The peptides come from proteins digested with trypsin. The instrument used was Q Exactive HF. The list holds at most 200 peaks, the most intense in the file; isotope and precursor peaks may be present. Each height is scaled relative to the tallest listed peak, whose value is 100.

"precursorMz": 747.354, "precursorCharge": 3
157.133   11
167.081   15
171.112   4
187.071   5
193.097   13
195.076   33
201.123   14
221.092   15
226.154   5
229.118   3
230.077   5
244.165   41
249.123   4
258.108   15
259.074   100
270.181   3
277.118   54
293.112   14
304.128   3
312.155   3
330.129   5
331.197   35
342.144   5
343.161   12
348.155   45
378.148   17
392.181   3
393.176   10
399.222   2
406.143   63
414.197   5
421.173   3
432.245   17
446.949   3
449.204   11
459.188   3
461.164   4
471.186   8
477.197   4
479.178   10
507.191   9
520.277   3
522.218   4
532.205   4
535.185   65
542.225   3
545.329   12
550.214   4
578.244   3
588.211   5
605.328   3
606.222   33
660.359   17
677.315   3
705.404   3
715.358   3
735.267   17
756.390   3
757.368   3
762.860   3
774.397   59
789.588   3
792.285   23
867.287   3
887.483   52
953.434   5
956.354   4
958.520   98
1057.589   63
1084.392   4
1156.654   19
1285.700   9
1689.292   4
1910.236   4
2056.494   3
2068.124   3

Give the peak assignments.
244.165 → y2
331.197 → y3
432.245 → y4
545.329 → y5
660.359 → y6
774.397 → y7
887.483 → y8
958.520 → y9
1057.589 → y10
1156.654 → y11
1285.700 → y12
259.074 → b2
406.143 → b3
535.185 → b4
606.222 → b5
735.267 → b6
792.285 → b7
1084.392 → b9
226.154 → y2-18
756.390 → y7-18
757.368 → y7-17
195.076 → b2-64
342.144 → b3-64
471.186 → b4-64
542.225 → b5-64
588.211 → b5-18
378.148 → a3
507.191 → a4
171.112 → internal VA
187.071 → internal EG
193.097 → internal GY-28
201.123 → internal EV-28
221.092 → internal GY
229.118 → internal EV
230.077 → internal ND
249.123 → internal FE-28
258.108 → internal AEG
270.181 → internal VVA
277.118 → internal FE
293.112 → internal YE
330.129 → internal EAE
343.161 → internal IND
348.155 → internal FEA
392.181 → internal YEV
399.222 → internal EVVA
414.197 → internal AIND
421.173 → internal AEGY
449.204 → internal GYEV
477.197 → internal FEAE
479.178 → internal EGYE

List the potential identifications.
[Gln->pyro-Glu]-QM[Oxidation]FEAEGYEVVAINDLTSPK
Chance of being right: 0.99
Close rivals: none

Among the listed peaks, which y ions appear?
y2, y3, y4, y5, y6, y7, y8, y9, y10, y11 and y12.